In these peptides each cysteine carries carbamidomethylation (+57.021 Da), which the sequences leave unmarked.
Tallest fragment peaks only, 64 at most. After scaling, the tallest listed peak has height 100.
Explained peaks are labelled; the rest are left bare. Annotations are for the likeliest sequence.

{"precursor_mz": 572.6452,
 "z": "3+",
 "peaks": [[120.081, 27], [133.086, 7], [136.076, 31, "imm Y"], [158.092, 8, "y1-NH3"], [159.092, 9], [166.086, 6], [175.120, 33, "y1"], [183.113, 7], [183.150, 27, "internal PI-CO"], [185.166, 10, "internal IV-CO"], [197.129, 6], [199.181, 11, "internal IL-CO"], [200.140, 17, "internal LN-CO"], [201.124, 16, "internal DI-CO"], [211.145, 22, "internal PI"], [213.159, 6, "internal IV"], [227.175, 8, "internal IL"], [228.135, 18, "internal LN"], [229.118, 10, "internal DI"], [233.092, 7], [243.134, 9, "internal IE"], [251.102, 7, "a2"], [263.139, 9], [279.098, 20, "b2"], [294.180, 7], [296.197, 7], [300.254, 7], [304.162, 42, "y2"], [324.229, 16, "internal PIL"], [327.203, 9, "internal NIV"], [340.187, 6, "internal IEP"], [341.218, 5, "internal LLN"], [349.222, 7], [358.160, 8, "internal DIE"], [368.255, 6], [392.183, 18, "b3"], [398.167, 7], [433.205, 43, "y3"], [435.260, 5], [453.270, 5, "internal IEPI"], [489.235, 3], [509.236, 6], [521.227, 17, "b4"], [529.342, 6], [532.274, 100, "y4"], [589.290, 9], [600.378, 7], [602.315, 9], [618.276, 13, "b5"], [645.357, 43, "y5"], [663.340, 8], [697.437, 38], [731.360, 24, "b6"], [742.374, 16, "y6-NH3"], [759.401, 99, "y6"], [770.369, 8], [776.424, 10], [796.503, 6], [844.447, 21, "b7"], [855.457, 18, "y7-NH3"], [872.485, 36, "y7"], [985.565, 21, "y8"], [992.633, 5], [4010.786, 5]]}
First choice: YDIEPILLNIVEER
Confidence: 99%
Alternatives: -
Intensity explained: 77%; Bonds covered: 12 of 13; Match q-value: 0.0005; Organism: Sordaria macrospora

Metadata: The sample material stems from Sordaria macrospora. The study asks which proteins interact with the putative nucleoporin POM33 in Sordaria macrospora, and whether it anchors the STRIPAK complex. TagRFP-T pulldowns from a POM33-TagRFP-T complemented deletion strain were compared with a free TagRFP-T control strain, with three biological replicates in two independent experiments, followed by label-free quantification. Mycelium grown 3 d in liquid BMM; anti-TagRFP-T immunoprecipitation on Protein G Dynabeads; SDS-PAGE, lanes cut into 4 pieces, tryptic in-gel digestion, C18 StageTips; nanoLC C18 94 min gradient, Q Exactive HF, top10 HCD DDA; MaxQuant LFQ. Sample conditions: material: mycelium; medium: biomalt maize medium (BMM), liquid; time: 3 days growth; extract: anti-TagRFP-T pulldown, in-gel tryptic digest. The proteins underwent trypsin digestion. Source instrument: Q Exactive HF. Multiply charged fragments may be listed at their singly charged m/z, since the data were charge-deconvoluted.